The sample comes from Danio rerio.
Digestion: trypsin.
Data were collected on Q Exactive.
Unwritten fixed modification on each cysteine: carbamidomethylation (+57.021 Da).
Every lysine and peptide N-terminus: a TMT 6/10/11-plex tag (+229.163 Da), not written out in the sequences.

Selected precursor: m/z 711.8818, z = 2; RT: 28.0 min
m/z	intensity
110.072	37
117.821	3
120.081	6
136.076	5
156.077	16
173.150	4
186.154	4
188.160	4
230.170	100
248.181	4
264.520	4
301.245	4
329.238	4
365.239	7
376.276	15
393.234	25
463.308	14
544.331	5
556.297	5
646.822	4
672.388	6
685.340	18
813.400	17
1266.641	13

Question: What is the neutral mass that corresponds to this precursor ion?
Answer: 1421.749 Da, calculated as (m/z − 1.00728) × 2.

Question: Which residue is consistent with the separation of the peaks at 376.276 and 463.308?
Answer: A gap of 87.032 fits serine (S), residue mass 87.032.

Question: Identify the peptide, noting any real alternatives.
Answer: YYEQFSK
Confidence: very high

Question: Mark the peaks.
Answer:
| m/z | ion |
|---|---|
| 120.081 | imm. F |
| 136.076 | imm. Y |
| 230.170 | tag ion |
| 365.239 | a1 |
| 376.276 | y1 |
| 393.234 | b1 |
| 463.308 | y2 |
| 556.297 | b2 |
| 685.340 | b3 |
| 813.400 | b4 |

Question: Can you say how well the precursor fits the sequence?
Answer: Taking 711.8871 as the calculated m/z, the error equals -7.5 ppm.

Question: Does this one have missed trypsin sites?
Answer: No missed cleavages.

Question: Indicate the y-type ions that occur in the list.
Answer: y1 and y2.

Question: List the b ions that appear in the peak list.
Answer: b1, b2, b3 and b4.